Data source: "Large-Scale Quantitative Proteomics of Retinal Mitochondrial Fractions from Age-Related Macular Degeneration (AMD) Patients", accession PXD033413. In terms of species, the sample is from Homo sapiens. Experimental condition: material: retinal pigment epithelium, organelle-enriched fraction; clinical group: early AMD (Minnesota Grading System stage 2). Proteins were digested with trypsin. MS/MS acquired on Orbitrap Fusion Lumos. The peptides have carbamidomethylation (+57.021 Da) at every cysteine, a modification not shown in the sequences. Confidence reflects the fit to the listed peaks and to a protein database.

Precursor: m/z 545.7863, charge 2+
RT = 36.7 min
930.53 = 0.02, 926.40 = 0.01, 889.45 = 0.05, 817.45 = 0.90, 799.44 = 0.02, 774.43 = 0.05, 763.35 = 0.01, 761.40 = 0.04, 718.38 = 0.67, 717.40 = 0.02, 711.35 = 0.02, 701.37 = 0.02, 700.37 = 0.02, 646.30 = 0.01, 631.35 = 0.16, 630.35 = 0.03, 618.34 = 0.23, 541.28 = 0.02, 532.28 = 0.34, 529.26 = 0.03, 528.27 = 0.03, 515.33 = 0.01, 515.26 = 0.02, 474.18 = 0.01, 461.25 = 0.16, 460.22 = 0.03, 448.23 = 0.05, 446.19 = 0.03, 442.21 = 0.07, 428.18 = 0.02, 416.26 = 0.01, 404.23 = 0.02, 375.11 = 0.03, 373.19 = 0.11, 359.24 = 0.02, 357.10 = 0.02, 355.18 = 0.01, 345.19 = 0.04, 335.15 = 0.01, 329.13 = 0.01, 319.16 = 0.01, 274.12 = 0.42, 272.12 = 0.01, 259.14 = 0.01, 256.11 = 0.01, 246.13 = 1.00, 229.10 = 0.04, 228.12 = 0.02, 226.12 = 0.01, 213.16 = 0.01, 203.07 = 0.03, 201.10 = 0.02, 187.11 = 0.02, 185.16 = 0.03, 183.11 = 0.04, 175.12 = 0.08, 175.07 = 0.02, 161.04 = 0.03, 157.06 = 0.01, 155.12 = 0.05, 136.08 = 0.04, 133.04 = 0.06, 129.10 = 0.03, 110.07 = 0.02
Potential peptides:
1) CIVSVAGGATR: 99%
Modifications: only the fixed ones; Formula: C44H79N15O15S; Calculated mass: 1089.5601 Da; Error: -1.9 ppm; Backbone bonds with an ion: 8 of 10; Protein: RUS family member 1 (RUSF1, Q96GQ5); Protein positions: 201-211; Organism: Homo sapiens; Neutral mass: 1089.558 Da; Residues whose order the peaks leave open: G8-T10
Peak assignments:
133.04 a1
175.12 y1
185.16 internal IV-CO
187.11 internal VS
213.16 internal IV
246.13 a2
256.11 b2-H2O
259.14 y2-NH3
274.12 b2
345.19 a3
373.19 b3
404.23 y4
442.21 b4-H2O
460.22 b4
461.25 y5
515.26 y6-NH3
532.28 y6
541.28 b5-H2O
631.35 y7
700.37 y8-H2O
718.38 y8
799.44 y9-H2O
817.45 y9
930.53 y10